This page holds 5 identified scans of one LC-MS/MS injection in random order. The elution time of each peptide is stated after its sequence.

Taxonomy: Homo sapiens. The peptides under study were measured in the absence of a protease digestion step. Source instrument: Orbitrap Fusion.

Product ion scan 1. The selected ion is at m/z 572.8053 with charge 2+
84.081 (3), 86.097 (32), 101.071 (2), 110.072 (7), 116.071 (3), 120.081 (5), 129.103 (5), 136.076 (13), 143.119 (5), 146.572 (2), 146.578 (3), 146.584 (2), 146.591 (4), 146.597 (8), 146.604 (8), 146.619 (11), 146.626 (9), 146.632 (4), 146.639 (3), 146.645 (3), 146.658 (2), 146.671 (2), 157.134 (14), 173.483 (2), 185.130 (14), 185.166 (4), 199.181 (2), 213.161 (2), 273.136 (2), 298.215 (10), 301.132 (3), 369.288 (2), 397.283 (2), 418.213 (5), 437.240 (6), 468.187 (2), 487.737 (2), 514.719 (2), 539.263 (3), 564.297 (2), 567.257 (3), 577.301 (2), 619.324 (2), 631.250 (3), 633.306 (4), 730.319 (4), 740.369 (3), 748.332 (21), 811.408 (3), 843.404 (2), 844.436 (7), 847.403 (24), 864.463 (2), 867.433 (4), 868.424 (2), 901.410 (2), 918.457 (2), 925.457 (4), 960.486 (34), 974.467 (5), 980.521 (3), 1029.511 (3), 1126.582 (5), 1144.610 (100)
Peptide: ALLVDSQHYV
Posterior probability: 99%
Lower-ranked matches: n/a
Interpreted peaks:
84.081 (3) (?), 86.097 (32) (Imm-L/I), 101.071 (2) (Imm-Q), 110.072 (7) (Imm-H), 116.071 (3) (?), 120.081 (5) (?), 129.103 (5) (?), 136.076 (13) (Imm-Y), 143.119 (5) (?), 146.572 (2) (?), 146.578 (3) (?), 146.584 (2) (?), 146.591 (4) (?), 146.597 (8) (?), 146.604 (8) (?), 146.619 (11) (?), 146.626 (9) (?), 146.632 (4) (?), 146.639 (3) (?), 146.645 (3) (?), 146.658 (2) (?), 146.671 (2) (?), 157.134 (14) (a2+), 173.483 (2) (?), 185.130 (14) (b2+), 185.166 (4) (internal-LV-CO), 199.181 (2) (?), 213.161 (2) (internal-LV), 273.136 (2) (internal-HY-CO), 298.215 (10) (b3+), 301.132 (3) (internal-HY), 369.288 (2) (a4+), 397.283 (2) (b4+), 418.213 (5) (y3+), 437.240 (6) (?), 468.187 (2) (internal-DSQH), 487.737 (2) (?), 514.719 (2) (?), 539.263 (3) (?), 564.297 (2) (parent-NH3++), 567.257 (3) (?), 577.301 (2) (?), 619.324 (2) (?), 631.250 (3) (?), 633.306 (4) (y5+), 730.319 (4) (y6-H2O+), 740.369 (3) (?), 748.332 (21) (y6+), 811.408 (3) (?), 843.404 (2) (?), 844.436 (7) (?), 847.403 (24) (y7+), 864.463 (2) (b8+), 867.433 (4) (?), 868.424 (2) (?), 901.410 (2) (?), 918.457 (2) (?), 925.457 (4) (?), 960.486 (34) (y8+), 974.467 (5) (?), 980.521 (3) (?), 1029.511 (3) (?), 1126.582 (5) (?), 1144.610 (100) (parent+)
tR = 61.2 min

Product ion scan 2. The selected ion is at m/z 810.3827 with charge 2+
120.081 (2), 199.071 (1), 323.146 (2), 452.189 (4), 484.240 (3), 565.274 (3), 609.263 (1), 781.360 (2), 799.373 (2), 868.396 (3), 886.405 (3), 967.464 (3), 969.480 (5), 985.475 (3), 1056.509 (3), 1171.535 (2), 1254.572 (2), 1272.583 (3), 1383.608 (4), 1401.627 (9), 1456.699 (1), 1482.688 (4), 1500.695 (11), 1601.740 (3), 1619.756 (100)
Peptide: GQHEISFSVADTEVT
Posterior probability: 99%
Lower-ranked matches: n/a
Interpreted peaks:
120.081 (2) (Imm-F), 199.071 (1) (?), 323.146 (2) (b3+), 452.189 (4) (b4+), 484.240 (3) (b9-H2O++), 565.274 (3) (b5+), 609.263 (1) (?), 781.360 (2) (b7-H2O+), 799.373 (2) (b7+), 868.396 (3) (b8-H2O+), 886.405 (3) (b8+), 967.464 (3) (b9-H2O+), 969.480 (5) (?), 985.475 (3) (b9+), 1056.509 (3) (b10+), 1171.535 (2) (b11+), 1254.572 (2) (b12-H2O+), 1272.583 (3) (b12+), 1383.608 (4) (b13-H2O+), 1401.627 (9) (b13+), 1456.699 (1) (?), 1482.688 (4) (b14-H2O+), 1500.695 (11) (b14+), 1601.740 (3) (?), 1619.756 (100) (parent+)
tR = 65.0 min

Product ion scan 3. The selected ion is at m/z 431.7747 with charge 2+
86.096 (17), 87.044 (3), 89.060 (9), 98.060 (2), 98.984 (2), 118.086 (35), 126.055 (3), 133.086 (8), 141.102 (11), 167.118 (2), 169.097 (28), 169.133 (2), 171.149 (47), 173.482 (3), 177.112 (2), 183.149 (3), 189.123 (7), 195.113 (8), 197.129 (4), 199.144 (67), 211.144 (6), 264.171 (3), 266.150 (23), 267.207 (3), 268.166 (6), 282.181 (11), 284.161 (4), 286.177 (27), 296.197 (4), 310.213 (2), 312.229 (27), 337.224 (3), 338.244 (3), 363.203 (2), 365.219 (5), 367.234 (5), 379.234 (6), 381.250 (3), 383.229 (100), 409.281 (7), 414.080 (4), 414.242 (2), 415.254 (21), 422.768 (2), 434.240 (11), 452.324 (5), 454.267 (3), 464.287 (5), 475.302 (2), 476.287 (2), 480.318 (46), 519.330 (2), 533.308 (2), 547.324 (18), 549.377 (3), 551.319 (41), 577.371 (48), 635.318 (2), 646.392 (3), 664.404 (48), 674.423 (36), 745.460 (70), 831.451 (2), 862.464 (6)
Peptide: VVLPAPPAV
Posterior probability: 99%
Lower-ranked matches: n/a
Interpreted peaks:
86.096 (17) (Imm-L/I), 87.044 (3) (?), 89.060 (9) (?), 98.060 (2) (?), 98.984 (2) (?), 118.086 (35) (y1+), 126.055 (3) (?), 133.086 (8) (?), 141.102 (11) (internal-PA-CO), 167.118 (2) (internal-PP-CO), 169.097 (28) (internal-PA), 169.133 (2) (?), 171.149 (47) (a2+), 173.482 (3) (?), 177.112 (2) (?), 183.149 (3) (internal-LP-CO), 189.123 (7) (y2+), 195.113 (8) (internal-PP), 197.129 (4) (?), 199.144 (67) (b2+), 211.144 (6) (internal-LP), 264.171 (3) (?), 266.150 (23) (internal-PAP), 267.207 (3) (?), 268.166 (6) (y3-H2O+), 282.181 (11) (internal-LPA), 284.161 (4) (?), 286.177 (27) (y3+), 296.197 (4) (?), 310.213 (2) (internal-VLP), 312.229 (27) (b3+), 337.224 (3) (?), 338.244 (3) (?), 363.203 (2) (internal-PAPP), 365.219 (5) (y4-H2O+), 367.234 (5) (?), 379.234 (6) (internal-LPAP), 381.250 (3) (internal-VLPA), 383.229 (100) (y4+), 409.281 (7) (b4+), 414.080 (4) (?), 414.242 (2) (?), 415.254 (21) (?), 422.768 (2) (parent-H2O++), 434.240 (11) (internal-PAPPA), 452.324 (5) (a5+), 454.267 (3) (y5+), 464.287 (5) (?), 475.302 (2) (?), 476.287 (2) (?), 480.318 (46) (b5+), 519.330 (2) (?), 533.308 (2) (?), 547.324 (18) (?), 549.377 (3) (a6+), 551.319 (41) (y6+), 577.371 (48) (b6+), 635.318 (2) (?), 646.392 (3) (?), 664.404 (48) (y7+), 674.423 (36) (b7+), 745.460 (70) (b8+), 831.451 (2) (?), 862.464 (6) (?)
tR = 77.4 min

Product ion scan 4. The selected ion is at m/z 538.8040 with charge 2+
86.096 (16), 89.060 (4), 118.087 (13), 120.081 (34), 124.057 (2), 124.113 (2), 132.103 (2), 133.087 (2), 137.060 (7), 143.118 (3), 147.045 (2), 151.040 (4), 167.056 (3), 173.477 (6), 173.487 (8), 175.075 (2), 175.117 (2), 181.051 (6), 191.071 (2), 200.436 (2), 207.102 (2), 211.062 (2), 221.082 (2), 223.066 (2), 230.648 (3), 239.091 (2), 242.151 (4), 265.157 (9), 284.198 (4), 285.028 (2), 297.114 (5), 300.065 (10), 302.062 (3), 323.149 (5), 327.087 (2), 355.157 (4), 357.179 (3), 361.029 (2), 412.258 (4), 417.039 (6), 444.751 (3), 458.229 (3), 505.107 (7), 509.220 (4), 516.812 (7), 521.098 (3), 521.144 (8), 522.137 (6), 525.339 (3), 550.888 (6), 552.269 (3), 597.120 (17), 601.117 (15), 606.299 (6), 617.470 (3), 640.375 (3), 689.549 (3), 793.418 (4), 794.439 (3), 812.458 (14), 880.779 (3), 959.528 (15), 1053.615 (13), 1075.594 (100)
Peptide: GLLQLDTAFV
Posterior probability: 99%
Lower-ranked matches: n/a
Interpreted peaks:
86.096 (16) (Imm-L/I), 89.060 (4) (?), 118.087 (13) (y1+), 120.081 (34) (Imm-F), 124.057 (2) (?), 124.113 (2) (?), 132.103 (2) (?), 133.087 (2) (?), 137.060 (7) (?), 143.118 (3) (a2+), 147.045 (2) (?), 151.040 (4) (?), 167.056 (3) (?), 173.477 (6) (?), 173.487 (8) (?), 175.075 (2) (?), 175.117 (2) (?), 181.051 (6) (?), 191.071 (2) (?), 200.436 (2) (?), 207.102 (2) (?), 211.062 (2) (?), 221.082 (2) (?), 223.066 (2) (?), 230.648 (3) (?), 239.091 (2) (?), 242.151 (4) (?), 265.157 (9) (y2+), 284.198 (4) (b3+), 285.028 (2) (?), 297.114 (5) (?), 300.065 (10) (?), 302.062 (3) (?), 323.149 (5) (?), 327.087 (2) (?), 355.157 (4) (?), 357.179 (3) (internal-QLD), 361.029 (2) (?), 412.258 (4) (b4+), 417.039 (6) (?), 444.751 (3) (?), 458.229 (3) (internal-QLDT), 505.107 (7) (?), 509.220 (4) (?), 516.812 (7) (?), 521.098 (3) (?), 521.144 (8) (?), 522.137 (6) (?), 525.339 (3) (b5+), 550.888 (6) (?), 552.269 (3) (y5+), 597.120 (17) (?), 601.117 (15) (?), 606.299 (6) (?), 617.470 (3) (?), 640.375 (3) (b6+), 689.549 (3) (?), 793.418 (4) (y7+), 794.439 (3) (b8-H2O+), 812.458 (14) (b8+), 880.779 (3) (?), 959.528 (15) (b9+), 1053.615 (13) (?), 1075.594 (100) (?)
tR = 108.5 min

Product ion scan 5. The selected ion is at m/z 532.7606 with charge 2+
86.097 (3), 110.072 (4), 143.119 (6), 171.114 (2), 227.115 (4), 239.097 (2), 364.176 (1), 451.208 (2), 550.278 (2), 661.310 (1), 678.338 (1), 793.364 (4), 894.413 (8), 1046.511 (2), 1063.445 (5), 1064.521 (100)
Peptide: GLTDQVSHHA
Posterior probability: 99%
Lower-ranked matches: n/a
Interpreted peaks:
86.097 (3) (Imm-L/I), 110.072 (4) (Imm-H), 143.119 (6) (a2+), 171.114 (2) (b2+), 227.115 (4) (y2+), 239.097 (2) (?), 364.176 (1) (y3+), 451.208 (2) (y4+), 550.278 (2) (y5+), 661.310 (1) (y6-NH3+), 678.338 (1) (y6+), 793.364 (4) (y7+), 894.413 (8) (y8+), 1046.511 (2) (?), 1063.445 (5) (?), 1064.521 (100) (parent+)
tR = 26.6 min